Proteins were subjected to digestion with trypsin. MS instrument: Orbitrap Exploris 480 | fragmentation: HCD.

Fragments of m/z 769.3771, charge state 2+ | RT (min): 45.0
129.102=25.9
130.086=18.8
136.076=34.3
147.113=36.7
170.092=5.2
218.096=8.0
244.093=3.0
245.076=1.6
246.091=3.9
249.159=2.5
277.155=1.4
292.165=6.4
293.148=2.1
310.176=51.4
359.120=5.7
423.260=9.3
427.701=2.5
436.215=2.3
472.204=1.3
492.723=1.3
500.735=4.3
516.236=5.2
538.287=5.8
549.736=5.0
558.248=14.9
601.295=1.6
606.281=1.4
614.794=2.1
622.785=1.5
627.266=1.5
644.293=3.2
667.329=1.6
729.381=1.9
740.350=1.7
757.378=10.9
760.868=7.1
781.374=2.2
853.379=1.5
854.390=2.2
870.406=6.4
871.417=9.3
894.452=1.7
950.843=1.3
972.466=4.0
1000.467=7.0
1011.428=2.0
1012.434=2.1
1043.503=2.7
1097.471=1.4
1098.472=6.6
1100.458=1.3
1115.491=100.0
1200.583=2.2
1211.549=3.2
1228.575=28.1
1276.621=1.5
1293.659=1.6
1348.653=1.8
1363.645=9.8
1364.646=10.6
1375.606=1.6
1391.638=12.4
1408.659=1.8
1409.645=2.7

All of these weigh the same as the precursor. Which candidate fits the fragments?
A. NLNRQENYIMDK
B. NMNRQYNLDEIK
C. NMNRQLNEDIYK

Option C.

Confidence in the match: 99%
Identified fragments: 129.102 -> y1-18, 130.086 -> y1-17, 136.076 -> imm Y, 147.113 -> y1, 218.096 -> a2, 244.093 -> int NE, 245.076 -> int ED, 246.091 -> b2, 249.159 -> int IY-28, 277.155 -> int IY, 292.165 -> y2-18, 293.148 -> y2-17, 310.176 -> y2, 359.120 -> int NED, 423.260 -> y3, 427.701 -> b7-17^2, 436.215 -> b7^2, 472.204 -> int LNED, 500.735 -> b8^2, 516.236 -> b4, 538.287 -> y4, 549.736 -> b9-17^2, 558.248 -> b9^2, 606.281 -> b10-17^2, 614.794 -> b10^2, 627.266 -> b5-17, 644.293 -> b5, 667.329 -> y5, 729.381 -> a6, 740.350 -> b6-17, 757.378 -> b6, 760.868 -> p-17^2, 781.374 -> y6, 854.390 -> b7-17, 871.417 -> b7, 894.452 -> y7, 972.466 -> a8, 1000.467 -> b8, 1097.471 -> b9-18, 1098.472 -> b9-17, 1115.491 -> b9, 1200.583 -> a10, 1211.549 -> b10-17, 1228.575 -> b10, 1363.645 -> a11, 1364.646 -> a11 iso1, 1391.638 -> b11